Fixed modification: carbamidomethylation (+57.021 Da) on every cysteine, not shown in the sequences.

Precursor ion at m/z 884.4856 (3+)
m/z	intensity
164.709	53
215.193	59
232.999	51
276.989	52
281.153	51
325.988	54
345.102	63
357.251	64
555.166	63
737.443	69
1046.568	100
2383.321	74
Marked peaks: 357.251 y3, 737.443 y7, 1046.568 y10
Top candidate: IGQTSLLGSQHVELAAPPDPSPVPLK
ID confidence: toss-up
Next best: n/a
Observed mass: 2650.435 Da

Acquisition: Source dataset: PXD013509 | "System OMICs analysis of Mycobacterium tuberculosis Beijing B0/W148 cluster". Species sampled: Mycobacterium tuberculosis. Conditions of this sample: material: cells; medium: Middlebrook 7H9 with OADC; extract: whole-cell lysate, in-gel trypsin digest. Proteins were subjected to digestion with trypsin. The data come from Q Exactive.